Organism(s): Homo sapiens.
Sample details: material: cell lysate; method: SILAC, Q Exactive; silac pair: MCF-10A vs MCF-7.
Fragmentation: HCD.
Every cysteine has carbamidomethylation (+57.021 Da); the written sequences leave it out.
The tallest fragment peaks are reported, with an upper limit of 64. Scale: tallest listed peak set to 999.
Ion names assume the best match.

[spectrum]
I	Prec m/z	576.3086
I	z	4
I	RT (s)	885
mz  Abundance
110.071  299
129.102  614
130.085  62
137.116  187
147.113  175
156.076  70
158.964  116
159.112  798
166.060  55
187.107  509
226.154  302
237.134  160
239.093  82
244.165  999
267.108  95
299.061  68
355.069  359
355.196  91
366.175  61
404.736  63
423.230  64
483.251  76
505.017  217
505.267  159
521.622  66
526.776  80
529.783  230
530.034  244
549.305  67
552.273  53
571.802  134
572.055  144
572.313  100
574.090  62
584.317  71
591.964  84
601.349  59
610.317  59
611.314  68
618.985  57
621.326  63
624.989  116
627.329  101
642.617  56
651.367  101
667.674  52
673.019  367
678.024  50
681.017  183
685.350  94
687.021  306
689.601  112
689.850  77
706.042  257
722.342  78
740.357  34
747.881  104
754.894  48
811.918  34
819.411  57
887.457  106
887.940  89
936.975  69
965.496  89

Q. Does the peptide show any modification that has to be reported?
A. No, there is none to report.

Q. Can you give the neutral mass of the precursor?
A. By the relation M = (m/z − 1.00728) × 4, M is 2301.205 Da.

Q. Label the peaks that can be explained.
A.
147.113: y1 +K
244.165: y2 +P
611.314: y5 +HTE
740.357: y6 +E
965.496: y8 +PK
483.251: y8++
747.881: y13++
811.918: y14++ +K
584.317: y15+++ +K
627.329: y16+++ +E
673.019: y17+++ +H
505.017: y17++++
706.042: y18+++ +V
529.783: y18++++
187.107: b2 +SV
423.230: b4 +VH
552.273: b5 +E
404.736: b7++ +KK
521.622: b14+++
610.317: b16+++ +EH
687.021: b18+++ +TE
129.102: y1-H2O
130.085: y1-NH3
226.154: y2-H2O
355.196: y3-H2O
722.342: y6-H2O
159.112: a2
571.802: precursor-H2O++++
572.055: precursor-NH3++++
237.134: internal VH
267.108: internal HE
366.175: internal VHE
110.071: imm. H
505.267: y17++++ iso1
530.034: y18++++ iso1

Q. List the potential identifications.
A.
1. SVVHEKKSQEGKPKEHTEPK - 99%